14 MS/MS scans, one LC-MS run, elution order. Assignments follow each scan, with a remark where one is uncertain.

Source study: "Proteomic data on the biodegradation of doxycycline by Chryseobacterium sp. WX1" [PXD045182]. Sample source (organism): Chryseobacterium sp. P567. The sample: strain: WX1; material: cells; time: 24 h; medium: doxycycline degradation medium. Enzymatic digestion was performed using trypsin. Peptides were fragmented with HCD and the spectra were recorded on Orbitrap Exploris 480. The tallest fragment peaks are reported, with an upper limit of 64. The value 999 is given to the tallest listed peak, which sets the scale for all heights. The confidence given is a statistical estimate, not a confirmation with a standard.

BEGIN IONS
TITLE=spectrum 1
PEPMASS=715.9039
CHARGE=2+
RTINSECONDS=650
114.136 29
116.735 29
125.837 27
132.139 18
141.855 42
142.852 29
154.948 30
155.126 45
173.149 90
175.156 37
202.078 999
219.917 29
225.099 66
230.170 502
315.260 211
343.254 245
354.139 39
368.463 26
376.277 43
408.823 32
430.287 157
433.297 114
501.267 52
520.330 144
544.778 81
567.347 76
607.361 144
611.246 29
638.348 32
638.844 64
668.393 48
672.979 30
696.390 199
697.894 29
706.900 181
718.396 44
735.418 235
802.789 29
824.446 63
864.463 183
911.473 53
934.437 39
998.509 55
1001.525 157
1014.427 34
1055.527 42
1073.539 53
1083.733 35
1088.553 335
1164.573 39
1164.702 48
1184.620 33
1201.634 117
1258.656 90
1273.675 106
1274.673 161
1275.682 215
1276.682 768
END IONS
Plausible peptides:
1. (tmt)-ISHEQSSGK(tmt), firm
Modified residues: a TMT 6/10/11-plex tag on the N-terminus and a TMT 6/10/11-plex tag on K9
Fragment assignments:
m/z 225.10: internal-SH
m/z 230.17: intact tag
m/z 315.26: a1
m/z 343.25: b1
m/z 354.14: internal-SHE
m/z 376.28: y1
m/z 430.29: b2
m/z 433.30: y2
m/z 501.27: y7++
m/z 520.33: y3
m/z 544.78: y8++
m/z 567.35: b3
m/z 607.36: y4
m/z 668.39: a4
m/z 696.39: b4
m/z 706.90: prec-H2O++
m/z 718.40: y5-NH3
m/z 735.42: y5
m/z 824.45: b5
m/z 864.46: y6
m/z 911.47: b6
m/z 998.51: b7
m/z 1001.53: y7
m/z 1055.53: b8
m/z 1088.55: y8

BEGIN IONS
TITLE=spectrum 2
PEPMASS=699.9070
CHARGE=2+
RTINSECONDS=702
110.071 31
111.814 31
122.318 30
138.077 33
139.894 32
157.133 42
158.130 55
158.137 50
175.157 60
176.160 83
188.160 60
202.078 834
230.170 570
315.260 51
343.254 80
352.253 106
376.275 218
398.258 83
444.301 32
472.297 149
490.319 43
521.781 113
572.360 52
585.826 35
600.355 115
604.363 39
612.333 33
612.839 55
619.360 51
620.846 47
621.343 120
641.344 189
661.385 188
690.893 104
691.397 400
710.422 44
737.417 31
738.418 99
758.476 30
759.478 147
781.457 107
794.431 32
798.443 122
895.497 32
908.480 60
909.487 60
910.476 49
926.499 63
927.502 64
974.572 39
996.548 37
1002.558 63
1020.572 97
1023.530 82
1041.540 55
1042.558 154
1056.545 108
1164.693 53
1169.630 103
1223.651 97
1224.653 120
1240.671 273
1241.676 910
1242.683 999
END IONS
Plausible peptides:
1. (tmt)-LEQHGNNK(tmt) at M+1, good
Modified residues: a TMT 6/10/11-plex tag on the N-terminus and a TMT 6/10/11-plex tag on K8
Fragment assignments:
m/z 110.07: H immonium
m/z 230.17: intact tag
m/z 315.26: a1
m/z 343.25: b1
m/z 376.28: y1
m/z 444.30: a2
m/z 472.30: b2
m/z 490.32: y2
m/z 572.36: a3
m/z 600.36: b3
m/z 604.36: y3
m/z 661.39: y4
m/z 690.89: prec-NH3++
m/z 691.40: prec-NH3++ isotope
m/z 737.42: b4
m/z 738.42: b4 isotope
m/z 794.43: b5
m/z 798.44: y5
m/z 908.48: b6
m/z 909.49: b6 isotope
m/z 926.50: y6
m/z 927.50: y6 isotope

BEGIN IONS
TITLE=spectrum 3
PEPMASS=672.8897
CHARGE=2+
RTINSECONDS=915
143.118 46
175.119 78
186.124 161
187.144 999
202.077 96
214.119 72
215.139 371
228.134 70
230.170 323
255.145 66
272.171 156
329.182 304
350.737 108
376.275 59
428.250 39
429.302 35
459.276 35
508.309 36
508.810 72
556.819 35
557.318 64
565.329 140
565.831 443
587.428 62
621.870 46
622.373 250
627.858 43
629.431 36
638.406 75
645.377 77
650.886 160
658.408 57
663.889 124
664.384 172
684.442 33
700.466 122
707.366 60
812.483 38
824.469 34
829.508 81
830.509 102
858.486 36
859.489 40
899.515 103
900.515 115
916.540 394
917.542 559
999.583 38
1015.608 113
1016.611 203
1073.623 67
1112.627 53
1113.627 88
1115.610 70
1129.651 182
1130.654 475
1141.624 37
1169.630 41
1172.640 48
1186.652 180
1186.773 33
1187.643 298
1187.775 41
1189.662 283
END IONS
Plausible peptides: unknown

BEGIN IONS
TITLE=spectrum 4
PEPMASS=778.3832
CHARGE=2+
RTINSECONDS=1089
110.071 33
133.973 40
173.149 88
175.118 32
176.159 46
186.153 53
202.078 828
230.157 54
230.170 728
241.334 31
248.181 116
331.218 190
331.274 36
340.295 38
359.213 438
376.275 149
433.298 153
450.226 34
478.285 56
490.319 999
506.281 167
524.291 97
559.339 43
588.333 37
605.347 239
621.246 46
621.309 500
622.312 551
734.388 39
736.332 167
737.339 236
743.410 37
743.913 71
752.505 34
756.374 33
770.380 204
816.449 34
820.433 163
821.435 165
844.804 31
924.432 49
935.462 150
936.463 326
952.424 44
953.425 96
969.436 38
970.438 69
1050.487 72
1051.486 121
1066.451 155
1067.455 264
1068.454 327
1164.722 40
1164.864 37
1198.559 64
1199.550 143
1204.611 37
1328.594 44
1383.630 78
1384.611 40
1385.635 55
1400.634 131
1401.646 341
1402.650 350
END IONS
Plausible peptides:
1. (tmt)-EFN(deam)DSQN(deam)GGK(tmt), firm
Modified residues: a TMT 6/10/11-plex tag on the N-terminus, deamidation on N3, deamidation on N7 and a TMT 6/10/11-plex tag on K10
From protein: Catalase-peroxidase (katG, A0A411DK29)
Fragment assignments:
m/z 230.17: intact tag
m/z 331.22: a1
m/z 359.21: b1
m/z 376.28: y1
m/z 433.30: y2
m/z 478.29: a2
m/z 490.32: y3
m/z 506.28: b2
m/z 605.35: y4
m/z 621.31: b3
m/z 736.33: b4
m/z 820.43: y6
m/z 821.44: y6 isotope
m/z 935.46: y7
m/z 1050.49: y8
m/z 1066.45: b7

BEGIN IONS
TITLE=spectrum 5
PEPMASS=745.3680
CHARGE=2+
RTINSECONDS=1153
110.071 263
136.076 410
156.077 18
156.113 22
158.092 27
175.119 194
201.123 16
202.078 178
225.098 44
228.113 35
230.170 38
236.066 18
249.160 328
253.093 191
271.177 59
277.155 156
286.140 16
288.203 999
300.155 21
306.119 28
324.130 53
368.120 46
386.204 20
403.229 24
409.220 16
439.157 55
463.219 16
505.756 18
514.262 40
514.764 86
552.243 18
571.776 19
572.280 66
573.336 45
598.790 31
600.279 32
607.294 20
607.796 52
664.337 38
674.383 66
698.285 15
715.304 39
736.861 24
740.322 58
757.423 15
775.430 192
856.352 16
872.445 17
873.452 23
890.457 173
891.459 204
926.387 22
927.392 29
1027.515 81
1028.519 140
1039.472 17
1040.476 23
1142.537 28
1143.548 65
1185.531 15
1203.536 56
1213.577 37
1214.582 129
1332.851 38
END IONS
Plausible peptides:
1. YLADHDTTGLDIR, firm
Modified residues: none
Fragment assignments:
m/z 110.07: H immonium
m/z 136.08: Y immonium
m/z 158.09: y1-NH3
m/z 175.12: y1
m/z 225.10: internal-DH-CO
m/z 249.16: a2
m/z 253.09: internal-DH
m/z 271.18: y2-NH3
m/z 277.16: b2
m/z 286.14: internal-GLD
m/z 288.20: y2
m/z 300.16: internal-LAD
m/z 324.13: internal-ADH
m/z 368.12: internal-DHD
m/z 386.20: y3-NH3
m/z 403.23: y3
m/z 439.16: internal-ADHD
m/z 463.22: b4
m/z 514.26: y9++
m/z 571.78: y10++
m/z 572.28: a5
m/z 573.34: y5
m/z 600.28: b5
m/z 607.29: y11++
m/z 674.38: y6
m/z 715.30: b6
m/z 736.86: prec-NH3++
m/z 757.42: y7-H2O
m/z 775.43: y7
m/z 872.45: y8-H2O
m/z 890.46: y8
m/z 1027.52: y9
m/z 1142.54: y10
m/z 1213.58: y11

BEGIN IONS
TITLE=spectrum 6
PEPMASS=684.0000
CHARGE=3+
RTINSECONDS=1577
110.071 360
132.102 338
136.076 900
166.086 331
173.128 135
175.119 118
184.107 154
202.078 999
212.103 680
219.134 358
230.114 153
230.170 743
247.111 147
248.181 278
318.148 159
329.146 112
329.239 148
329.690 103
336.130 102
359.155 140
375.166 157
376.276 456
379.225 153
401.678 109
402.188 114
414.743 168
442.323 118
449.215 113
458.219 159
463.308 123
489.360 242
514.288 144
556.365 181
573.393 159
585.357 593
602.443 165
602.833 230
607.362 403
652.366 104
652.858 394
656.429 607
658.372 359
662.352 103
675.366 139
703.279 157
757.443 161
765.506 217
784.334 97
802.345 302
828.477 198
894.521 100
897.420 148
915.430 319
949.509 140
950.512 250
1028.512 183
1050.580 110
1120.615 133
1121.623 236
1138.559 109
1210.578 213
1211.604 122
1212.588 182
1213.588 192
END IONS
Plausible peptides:
1. ESHPHDVIITQEAPNYSL, good
Modified residues: none
Fragment assignments:
m/z 110.07: H immonium
m/z 132.10: y1
m/z 136.08: Y immonium
m/z 219.13: y2
m/z 329.15: internal-QEA
m/z 336.13: b3-H2O
m/z 359.16: internal-TQE
m/z 375.17: internal-PNY
m/z 401.68: b7++
m/z 449.22: b8-H2O++
m/z 458.22: b8++
m/z 703.28: b6
m/z 784.33: b7-H2O
m/z 802.35: b7
m/z 897.42: b8-H2O
m/z 915.43: b8
m/z 1028.51: b9

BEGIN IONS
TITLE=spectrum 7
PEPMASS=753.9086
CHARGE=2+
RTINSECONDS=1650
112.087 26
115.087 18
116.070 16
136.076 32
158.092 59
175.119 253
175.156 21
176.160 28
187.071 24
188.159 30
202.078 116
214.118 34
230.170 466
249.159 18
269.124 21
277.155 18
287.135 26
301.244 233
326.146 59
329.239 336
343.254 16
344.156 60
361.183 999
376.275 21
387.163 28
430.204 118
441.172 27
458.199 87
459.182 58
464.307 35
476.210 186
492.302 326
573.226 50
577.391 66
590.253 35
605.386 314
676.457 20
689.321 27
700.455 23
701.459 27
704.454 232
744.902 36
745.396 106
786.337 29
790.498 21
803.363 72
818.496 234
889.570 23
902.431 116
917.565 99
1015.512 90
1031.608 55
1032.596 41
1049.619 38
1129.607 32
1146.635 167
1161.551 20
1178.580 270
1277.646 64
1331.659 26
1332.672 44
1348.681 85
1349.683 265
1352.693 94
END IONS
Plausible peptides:
1. (tmt)-VYIVNVNN(deam)GER, firm
Modified residues: a TMT 6/10/11-plex tag on the N-terminus and deamidation on N8
Fragment assignments:
m/z 112.09: R-NH3 immonium
m/z 136.08: Y immonium
m/z 158.09: y1-NH3
m/z 175.12: y1
m/z 187.07: internal-GE
m/z 214.12: internal-VN
m/z 230.17: intact tag
m/z 249.16: internal-YI-CO
m/z 277.16: internal-YI
m/z 287.14: y2-NH3
m/z 301.24: a1
m/z 329.24: b1
m/z 344.16: y3-NH3
m/z 361.18: y3
m/z 458.20: y4-H2O
m/z 459.18: y4-NH3
m/z 464.31: a2
m/z 476.21: y4
m/z 492.30: b2
m/z 573.23: y5-NH3
m/z 577.39: a3
m/z 590.25: y5
m/z 605.39: b3
m/z 676.46: a4
m/z 689.32: y6
m/z 704.45: b4
m/z 744.90: prec-H2O++
m/z 745.40: prec-NH3++
m/z 786.34: y7-NH3
m/z 790.50: a5
m/z 803.36: y7
m/z 818.50: b5
m/z 889.57: a6
m/z 902.43: y8
m/z 917.57: b6
m/z 1015.51: y9
m/z 1031.61: b7
m/z 1129.61: b8-NH3
m/z 1146.64: b8
m/z 1161.55: y10-NH3
m/z 1178.58: y10

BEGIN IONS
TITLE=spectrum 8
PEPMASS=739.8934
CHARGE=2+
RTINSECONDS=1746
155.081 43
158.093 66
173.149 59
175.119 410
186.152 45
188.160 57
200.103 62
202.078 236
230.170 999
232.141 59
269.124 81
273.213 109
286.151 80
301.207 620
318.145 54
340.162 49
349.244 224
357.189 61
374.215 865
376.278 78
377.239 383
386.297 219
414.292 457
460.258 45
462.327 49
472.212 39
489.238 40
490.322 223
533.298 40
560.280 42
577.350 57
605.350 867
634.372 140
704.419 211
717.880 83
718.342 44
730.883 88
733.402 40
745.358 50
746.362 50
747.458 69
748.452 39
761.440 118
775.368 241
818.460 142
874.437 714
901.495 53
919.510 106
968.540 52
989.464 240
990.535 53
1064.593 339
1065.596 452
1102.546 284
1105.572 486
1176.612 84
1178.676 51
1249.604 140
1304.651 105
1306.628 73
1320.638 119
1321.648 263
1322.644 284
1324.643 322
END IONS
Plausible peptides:
1. (tmt)-FLDVGGTADAQR, firm
Modified residues: a TMT 6/10/11-plex tag on the N-terminus
Fragment assignments:
m/z 158.09: y1-NH3
m/z 175.12: y1
m/z 200.10: internal-AQ
m/z 230.17: intact tag
m/z 286.15: y2-NH3
m/z 349.24: a1
m/z 357.19: y3-NH3
m/z 374.22: y3
m/z 377.24: b1
m/z 462.33: a2
m/z 472.21: y4-NH3
m/z 489.24: y4
m/z 490.32: b2
m/z 560.28: y5
m/z 577.35: a3
m/z 605.35: b3
m/z 704.42: b4
m/z 718.34: y7
m/z 730.88: prec-H2O++
m/z 761.44: b5
m/z 775.37: y8
m/z 818.46: b6
m/z 874.44: y9
m/z 901.50: b7-H2O
m/z 919.51: b7
m/z 989.46: y10
m/z 1102.55: y11
m/z 1105.57: b9
m/z 1176.61: b10

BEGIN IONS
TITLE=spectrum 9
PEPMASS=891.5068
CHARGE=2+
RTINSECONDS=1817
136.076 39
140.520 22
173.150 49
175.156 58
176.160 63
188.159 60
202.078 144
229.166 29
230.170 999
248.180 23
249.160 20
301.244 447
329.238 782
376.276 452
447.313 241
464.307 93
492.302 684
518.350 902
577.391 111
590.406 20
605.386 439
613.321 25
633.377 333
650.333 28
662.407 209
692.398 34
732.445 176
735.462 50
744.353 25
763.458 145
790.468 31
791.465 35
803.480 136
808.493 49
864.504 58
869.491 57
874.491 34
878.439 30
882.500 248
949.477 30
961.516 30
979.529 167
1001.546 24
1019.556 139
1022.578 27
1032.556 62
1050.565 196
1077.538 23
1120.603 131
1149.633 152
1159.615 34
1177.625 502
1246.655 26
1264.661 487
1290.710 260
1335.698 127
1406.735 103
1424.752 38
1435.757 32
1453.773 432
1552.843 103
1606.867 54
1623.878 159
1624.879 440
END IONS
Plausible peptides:
1. (tmt)-VYLGTESAVDAAK(tmt), firm
Modified residues: a TMT 6/10/11-plex tag on the N-terminus and a TMT 6/10/11-plex tag on K13
From protein: Hydroxymethylglutaryl-CoA synthase family protein (EU348_04215, A0A411DJ81)
Fragment assignments:
m/z 136.08: Y immonium
m/z 230.17: intact tag
m/z 301.24: a1
m/z 329.24: b1
m/z 376.28: y1
m/z 447.31: y2
m/z 464.31: a2
m/z 492.30: b2
m/z 518.35: y3
m/z 577.39: a3
m/z 605.39: b3
m/z 633.38: y4
m/z 662.41: b4
m/z 732.45: y5
m/z 735.46: a5
m/z 763.46: b5
m/z 803.48: y6
m/z 874.49: b6-H2O
m/z 882.50: prec-H2O++
m/z 961.52: b7-H2O
m/z 979.53: b7
m/z 1001.55: y8-H2O
m/z 1019.56: y8
m/z 1022.58: a8
m/z 1032.56: b8-H2O
m/z 1050.57: b8
m/z 1120.60: y9
m/z 1149.63: b9
m/z 1159.62: y10-H2O
m/z 1177.63: y10
m/z 1246.66: b10-H2O
m/z 1264.66: b10
m/z 1290.71: y11
m/z 1335.70: b11
m/z 1406.74: b12
m/z 1435.76: y12-H2O
m/z 1453.77: y12

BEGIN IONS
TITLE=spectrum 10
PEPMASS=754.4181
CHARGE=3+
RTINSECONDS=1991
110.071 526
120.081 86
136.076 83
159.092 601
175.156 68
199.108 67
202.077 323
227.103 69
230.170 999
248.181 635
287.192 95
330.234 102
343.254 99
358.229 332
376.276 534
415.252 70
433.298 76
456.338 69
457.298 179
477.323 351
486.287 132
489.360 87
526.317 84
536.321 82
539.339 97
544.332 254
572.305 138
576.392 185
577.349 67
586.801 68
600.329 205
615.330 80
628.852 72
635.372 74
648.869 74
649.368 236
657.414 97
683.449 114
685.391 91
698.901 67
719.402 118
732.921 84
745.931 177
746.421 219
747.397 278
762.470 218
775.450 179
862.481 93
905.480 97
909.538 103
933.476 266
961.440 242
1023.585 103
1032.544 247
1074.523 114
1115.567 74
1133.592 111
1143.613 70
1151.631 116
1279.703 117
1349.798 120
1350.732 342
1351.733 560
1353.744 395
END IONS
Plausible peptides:
1. (tmt)-ASENNTDIVLLSPTGSGK(tmt), fair
Fragment assignments:
m/z 230.17: intact tag
m/z 376.28: y1
m/z 433.30: y2
m/z 577.35: y4
m/z 775.45: y6
m/z 862.48: y7
m/z 961.44: b7
m/z 1074.52: b8

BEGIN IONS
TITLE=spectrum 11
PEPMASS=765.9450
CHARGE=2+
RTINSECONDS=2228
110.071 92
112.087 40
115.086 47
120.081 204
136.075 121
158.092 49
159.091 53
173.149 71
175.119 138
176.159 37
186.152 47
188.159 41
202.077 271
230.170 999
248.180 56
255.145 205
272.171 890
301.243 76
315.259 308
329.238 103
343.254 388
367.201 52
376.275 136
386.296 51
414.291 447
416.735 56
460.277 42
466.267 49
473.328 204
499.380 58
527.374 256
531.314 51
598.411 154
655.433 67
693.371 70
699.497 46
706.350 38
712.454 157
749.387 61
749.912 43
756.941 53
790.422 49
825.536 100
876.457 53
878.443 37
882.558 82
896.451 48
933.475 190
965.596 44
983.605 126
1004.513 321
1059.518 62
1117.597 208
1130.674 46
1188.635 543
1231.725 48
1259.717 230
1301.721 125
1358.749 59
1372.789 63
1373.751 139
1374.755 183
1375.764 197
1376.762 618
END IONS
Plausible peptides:
1. (tmt)-IAIAGGLGTFEPR, firm
Modified residues: a TMT 6/10/11-plex tag on the N-terminus
Fragment assignments:
m/z 112.09: R-NH3 immonium
m/z 120.08: F immonium
m/z 158.09: y1-NH3
m/z 175.12: y1
m/z 230.17: intact tag
m/z 255.15: y2-NH3
m/z 272.17: y2
m/z 315.26: a1
m/z 343.25: b1
m/z 386.30: a2
m/z 414.29: b2
m/z 499.38: a3
m/z 527.37: b3
m/z 598.41: b4
m/z 655.43: b5
m/z 706.35: y6
m/z 712.45: b6
m/z 756.94: prec-H2O++
m/z 825.54: b7
m/z 876.46: y8
m/z 882.56: b8
m/z 933.48: y9
m/z 965.60: b9-H2O
m/z 983.61: b9
m/z 1004.51: y10
m/z 1117.60: y11
m/z 1130.67: b10
m/z 1188.64: y12
m/z 1231.73: a11
m/z 1259.72: b11

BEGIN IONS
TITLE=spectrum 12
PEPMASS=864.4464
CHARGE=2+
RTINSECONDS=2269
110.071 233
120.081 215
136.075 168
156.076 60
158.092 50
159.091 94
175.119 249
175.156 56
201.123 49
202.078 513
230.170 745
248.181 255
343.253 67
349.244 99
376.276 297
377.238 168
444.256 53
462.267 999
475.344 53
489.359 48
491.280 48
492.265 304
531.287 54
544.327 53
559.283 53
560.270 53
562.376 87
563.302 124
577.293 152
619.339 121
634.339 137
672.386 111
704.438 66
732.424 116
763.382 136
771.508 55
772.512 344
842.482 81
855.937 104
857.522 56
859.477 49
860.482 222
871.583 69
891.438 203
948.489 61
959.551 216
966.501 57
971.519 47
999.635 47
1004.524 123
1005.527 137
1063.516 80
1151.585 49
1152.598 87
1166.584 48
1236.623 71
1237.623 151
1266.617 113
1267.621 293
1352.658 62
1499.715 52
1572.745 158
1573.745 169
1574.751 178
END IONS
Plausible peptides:
1. (tmt)-FDAAEQLFN(deam)SSIR, firm
Modified residues: a TMT 6/10/11-plex tag on the N-terminus and deamidation on N9
From protein: Taurine catabolism dioxygenase TauD (EU348_10555, A0A411DMK7)
Fragment assignments:
m/z 120.08: F immonium
m/z 158.09: y1-NH3
m/z 175.12: y1
m/z 230.17: intact tag
m/z 349.24: a1
m/z 377.24: b1
m/z 444.26: y4-H2O
m/z 462.27: y4
m/z 492.27: b2
m/z 559.28: y5-H2O
m/z 560.27: y5-NH3
m/z 563.30: b3
m/z 577.29: y5
m/z 634.34: b4
m/z 763.38: b5
m/z 855.94: prec-NH3++
m/z 891.44: b6
m/z 1004.52: b7
m/z 1005.53: b7 isotope
m/z 1151.59: b8
m/z 1236.62: y11
m/z 1266.62: b9

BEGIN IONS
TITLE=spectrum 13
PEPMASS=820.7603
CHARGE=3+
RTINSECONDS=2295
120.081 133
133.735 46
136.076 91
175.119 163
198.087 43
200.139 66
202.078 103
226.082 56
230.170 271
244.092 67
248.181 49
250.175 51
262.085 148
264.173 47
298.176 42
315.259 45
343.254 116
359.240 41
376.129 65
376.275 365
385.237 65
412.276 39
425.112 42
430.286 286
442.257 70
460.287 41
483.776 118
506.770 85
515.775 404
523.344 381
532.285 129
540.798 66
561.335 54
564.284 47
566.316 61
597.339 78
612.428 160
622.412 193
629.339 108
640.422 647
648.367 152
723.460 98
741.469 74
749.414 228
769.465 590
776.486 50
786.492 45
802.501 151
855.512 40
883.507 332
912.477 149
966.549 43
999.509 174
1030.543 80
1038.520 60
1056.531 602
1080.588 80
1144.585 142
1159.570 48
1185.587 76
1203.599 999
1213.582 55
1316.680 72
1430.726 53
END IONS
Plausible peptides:
1. (tmt)-ISPIENMNIFGSYTSTTSLR, good
Modified residues: a TMT 6/10/11-plex tag on the N-terminus
From protein: TonB-dependent siderophore receptor (EU348_12360, A0A411DNI3)
Fragment assignments:
m/z 120.08: F immonium
m/z 136.08: Y immonium
m/z 175.12: y1
m/z 230.17: intact tag
m/z 298.18: internal-SPI
m/z 315.26: a1
m/z 343.25: b1
m/z 412.28: b2-H2O
m/z 430.29: b2
m/z 612.43: a4
m/z 622.41: b4-H2O
m/z 640.42: b4
m/z 741.47: a5
m/z 769.47: b5
m/z 855.51: a6
m/z 883.51: b6

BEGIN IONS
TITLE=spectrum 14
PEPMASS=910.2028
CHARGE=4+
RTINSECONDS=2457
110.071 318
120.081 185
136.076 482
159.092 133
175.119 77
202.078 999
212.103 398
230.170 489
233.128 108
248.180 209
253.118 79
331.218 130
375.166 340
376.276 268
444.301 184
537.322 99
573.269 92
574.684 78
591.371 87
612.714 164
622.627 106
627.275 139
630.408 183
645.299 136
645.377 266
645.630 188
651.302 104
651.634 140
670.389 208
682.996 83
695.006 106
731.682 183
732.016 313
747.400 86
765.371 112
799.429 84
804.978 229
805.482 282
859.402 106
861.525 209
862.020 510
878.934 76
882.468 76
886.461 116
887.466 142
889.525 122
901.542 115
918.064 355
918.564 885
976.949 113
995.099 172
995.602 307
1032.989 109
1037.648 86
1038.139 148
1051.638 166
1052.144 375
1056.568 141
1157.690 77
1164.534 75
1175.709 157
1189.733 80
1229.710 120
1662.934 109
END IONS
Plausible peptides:
1. (tmt)-AIEFNMDREEHDFSLQVMSAGLSEPLSTPR at M+2, speculative
2. (tmt)-AIEFN(deam)MDREEHDFSLQVMSAGLSEPLSTPR at M+1, speculative
Either deamidation, or the instrument picked a heavier isotope.
Fragment assignments for the leading candidate:
m/z 110.07: H immonium
m/z 120.08: F immonium
m/z 175.12: y1
m/z 230.17: intact tag
m/z 670.39: y6
m/z 799.43: y7
m/z 886.46: y8
m/z 887.47: y8 isotope
m/z 1056.57: y10